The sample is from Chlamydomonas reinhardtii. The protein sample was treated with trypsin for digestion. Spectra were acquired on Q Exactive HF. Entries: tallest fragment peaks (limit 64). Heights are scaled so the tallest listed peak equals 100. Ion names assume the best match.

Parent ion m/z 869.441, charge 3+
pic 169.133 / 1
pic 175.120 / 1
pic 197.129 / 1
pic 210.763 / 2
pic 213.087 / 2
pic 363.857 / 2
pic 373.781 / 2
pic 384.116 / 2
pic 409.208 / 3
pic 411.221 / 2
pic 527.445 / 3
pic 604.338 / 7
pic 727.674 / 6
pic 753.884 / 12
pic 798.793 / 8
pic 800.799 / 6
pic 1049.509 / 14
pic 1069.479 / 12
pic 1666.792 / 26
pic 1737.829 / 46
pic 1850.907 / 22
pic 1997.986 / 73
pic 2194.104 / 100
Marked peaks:
* 175.120 = y1
* 604.338 = y11++
* 753.884 = y14++
* 1666.792 = y15
* 1737.829 = y16
* 1850.907 = y17
* 1997.986 = y18
* 2194.104 = y20
* 169.133 = internal-PV-CO
* 197.129 = internal-PV
* 213.087 = internal-PD
* 409.208 = internal-PDPV
First choice: ISPDPVFLAC[+57.0215]PSDSTGGIYAINRR [probable, 90%]
Theoretical neutral mass: 2605.2959 Da
Bond coverage: 8 of 23
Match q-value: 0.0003
Source protein: Clathrin heavy chain (CHLRE_02g101400v5, A0A2K3E2B8)
Protein positions: 308-331
Species: Chlamydomonas reinhardtii
Residues whose order the peaks leave open: I1-D4, P5-V6, P11-D13, S14-R23